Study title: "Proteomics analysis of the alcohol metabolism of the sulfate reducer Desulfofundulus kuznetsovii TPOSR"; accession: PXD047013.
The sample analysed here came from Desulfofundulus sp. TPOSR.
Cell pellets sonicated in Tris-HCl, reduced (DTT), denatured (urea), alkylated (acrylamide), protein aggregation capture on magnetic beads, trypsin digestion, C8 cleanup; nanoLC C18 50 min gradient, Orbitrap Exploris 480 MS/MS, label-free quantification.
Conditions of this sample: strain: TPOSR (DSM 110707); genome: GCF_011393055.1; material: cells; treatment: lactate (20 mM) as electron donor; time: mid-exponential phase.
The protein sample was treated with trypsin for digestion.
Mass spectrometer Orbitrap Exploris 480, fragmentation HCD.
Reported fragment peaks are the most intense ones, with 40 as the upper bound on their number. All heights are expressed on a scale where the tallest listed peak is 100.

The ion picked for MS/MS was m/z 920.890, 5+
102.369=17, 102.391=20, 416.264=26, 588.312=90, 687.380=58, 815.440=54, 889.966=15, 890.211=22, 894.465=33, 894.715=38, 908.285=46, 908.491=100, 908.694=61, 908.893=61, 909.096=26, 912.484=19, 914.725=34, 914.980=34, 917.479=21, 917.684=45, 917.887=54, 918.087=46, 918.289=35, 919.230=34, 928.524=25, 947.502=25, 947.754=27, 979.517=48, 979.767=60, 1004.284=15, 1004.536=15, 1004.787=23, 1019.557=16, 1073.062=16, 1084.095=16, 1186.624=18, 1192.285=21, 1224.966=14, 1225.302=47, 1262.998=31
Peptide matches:
* M[Oxidation]NLRPEEISSIIRQQIEKYQAQIEMRDVGTVIQVGDGIAR | 40%
* MNLRPEEISSIIRQQIEKYQAQIEM[Oxidation]RDVGTVIQVGDGIAR | 15%
Precursor neutral mass: 4599.414 Da
Annotated peaks (first sequence):
y4: 416.264
y6: 588.312
y7: 687.380
y8: 815.440
precursor-NH3⁵⁺: 917.479
precursor-NH3⁵⁺ isotope: 917.684
precursor-NH3⁵⁺ 2nd isotope: 917.887
precursor-NH3⁵⁺ 3rd isotope: 918.087
y9: 928.524
b31³⁺: 1224.966
b31³⁺ isotope: 1225.302